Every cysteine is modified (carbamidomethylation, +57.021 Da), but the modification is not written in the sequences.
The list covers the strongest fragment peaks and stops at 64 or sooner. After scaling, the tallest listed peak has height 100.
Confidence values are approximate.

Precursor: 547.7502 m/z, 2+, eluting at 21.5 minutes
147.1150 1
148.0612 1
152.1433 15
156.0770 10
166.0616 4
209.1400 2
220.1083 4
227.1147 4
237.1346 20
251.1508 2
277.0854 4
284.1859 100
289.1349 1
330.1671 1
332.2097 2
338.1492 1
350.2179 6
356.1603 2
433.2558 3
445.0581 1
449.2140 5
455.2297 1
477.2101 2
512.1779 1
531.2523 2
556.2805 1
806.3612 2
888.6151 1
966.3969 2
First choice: KCSYTVEAH (high)
Formula: C46H71N13O16S
Matched intensity: 12%
Backbone bonds with an ion: 7 of 8
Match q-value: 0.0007
Stretches of unproven order: S3-Y4
Identified fragments: 156.08: y1 +H, 227.11: y2 +A, 356.16: y3 +E, 455.23: y4 +V, 556.28: y5 +T, 806.36: y7 +SY, 966.40: y8 +C, 289.13: b2 +KC, 338.15: y3-H2O

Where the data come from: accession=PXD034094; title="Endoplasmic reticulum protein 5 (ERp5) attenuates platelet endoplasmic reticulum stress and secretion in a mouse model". Biological source: Mus musculus. Sample details: genotype: wild type; material: platelet releasate; treatment: thrombin 0.5 U/ml; time: 5 min; sex: male. For digestion, trypsin was used. The mass spectrometer used was Q Exactive HF, with HCD as the fragmentation method.